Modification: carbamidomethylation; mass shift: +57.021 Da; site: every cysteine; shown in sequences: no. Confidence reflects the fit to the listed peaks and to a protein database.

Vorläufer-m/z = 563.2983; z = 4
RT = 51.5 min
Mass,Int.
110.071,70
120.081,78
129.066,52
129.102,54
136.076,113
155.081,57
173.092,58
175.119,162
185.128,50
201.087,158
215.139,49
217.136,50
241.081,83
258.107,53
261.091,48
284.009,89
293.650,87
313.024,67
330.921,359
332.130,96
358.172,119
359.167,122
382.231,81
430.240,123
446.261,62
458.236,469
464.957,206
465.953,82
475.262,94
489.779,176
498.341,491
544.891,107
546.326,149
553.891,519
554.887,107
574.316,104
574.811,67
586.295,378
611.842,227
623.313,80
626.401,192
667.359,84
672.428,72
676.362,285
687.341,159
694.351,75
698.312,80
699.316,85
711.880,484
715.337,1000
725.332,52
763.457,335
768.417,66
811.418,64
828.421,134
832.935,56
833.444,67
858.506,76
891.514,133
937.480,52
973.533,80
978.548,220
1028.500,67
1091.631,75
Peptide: RDSVQEIAEMLSQHQPIIR (near certain, 99%)
Modified residues: none
Elemental formula: C95H160N30O31S
Monoisotopic mass: 2249.1586 Da
Precursor error: +2.4 ppm
Matched intensity: 69%
Protein match: Fanconi anemia group M protein (FANCM, Q8IYD8)
Position in protein: 486-504
Order not fixed by the main ion series: R1-S3, P16-I18
Fragment ions:
| m/z | ion |
|---|---|
| 110.071 | immonium H |
| 173.092 | internal AE-28 |
| 175.119 | y1 |
| 185.128 | internal IA |
| 201.087 | internal AE |
| 258.107 | internal QE |
| 261.091 | internal EM |
| 293.650 | b5^2+ |
| 332.130 | internal AEM |
| 358.172 | b6^2+ |
| 359.167 | b3 |
| 382.231 | y6^2+ |
| 430.240 | a4 |
| 446.261 | y7^2+ |
| 458.236 | b4 |
| 489.779 | y8^2+ |
| 498.341 | y4 |
| 546.326 | y9^2+ |
| 586.295 | b5 |
| 611.842 | y10^2+ |
| 626.401 | y5 |
| 667.359 | y11-18^2+ |
| 676.362 | y11^2+ |
| 687.341 | a6 |
| 698.312 | b6-17 |
| 711.880 | y12^2+ |
| 715.337 | b6 |
| 763.457 | y6 |
| 768.417 | y13^2+ |
| 828.421 | b7 |
| 832.935 | y14^2+ |
| 833.444 | y14^2+ M+1 |
| 891.514 | y7 |
| 978.548 | y8 |
| 1028.500 | b9 |
| 1091.631 | y9 |

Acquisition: Species sampled: Homo sapiens. The fragments were produced by HCD.